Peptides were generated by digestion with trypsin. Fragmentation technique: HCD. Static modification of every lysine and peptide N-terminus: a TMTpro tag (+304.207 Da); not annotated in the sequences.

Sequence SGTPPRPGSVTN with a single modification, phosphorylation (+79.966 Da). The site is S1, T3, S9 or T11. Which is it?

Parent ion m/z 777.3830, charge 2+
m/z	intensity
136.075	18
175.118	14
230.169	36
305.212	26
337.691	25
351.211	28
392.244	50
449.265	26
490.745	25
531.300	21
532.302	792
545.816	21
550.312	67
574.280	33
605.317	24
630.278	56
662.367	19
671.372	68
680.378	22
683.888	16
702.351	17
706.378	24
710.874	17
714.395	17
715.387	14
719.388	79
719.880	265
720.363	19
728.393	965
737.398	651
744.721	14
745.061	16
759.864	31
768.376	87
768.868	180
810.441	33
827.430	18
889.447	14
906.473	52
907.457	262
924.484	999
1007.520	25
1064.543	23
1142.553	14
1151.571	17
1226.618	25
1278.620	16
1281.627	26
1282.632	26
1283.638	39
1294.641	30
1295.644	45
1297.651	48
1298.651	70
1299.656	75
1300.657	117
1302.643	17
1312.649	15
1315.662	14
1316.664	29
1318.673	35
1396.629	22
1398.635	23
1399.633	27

The peptide is SGT[Phospho]PPRPGSVTN; the site is T3. Agreement with b1 at 392.244 and b2 at 449.265 is found for T3 but not for S1. There is a fit between y6 at 574.280, b3 at 630.278 and y9 at 924.484 and T3, and none between y6 at 574.280, b3 at 630.278 and y9 at 924.484 and S9. When tested against y6 at 574.280, b3 at 630.278 and y9 at 924.484, the placement at T3 holds and the placement at T11 does not.

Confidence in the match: firm, 99%
Matched peaks:
305.212	cleaved tag
351.211	internal-PPR
392.244	b1
449.265	b2
490.745	b6++
532.302	b3-H3PO4
574.280	y6
630.278	b3
662.367	b11-H3PO4++
702.351	b11-H2O++
728.393	precursor-H3PO4++
768.376	precursor-H2O++
768.868	precursor-NH3++
827.430	y8
906.473	y9-H2O
907.457	y9-NH3
924.484	y9
1007.520	y10-H3PO4
1064.543	y11-H3PO4
1302.643	b10-H2O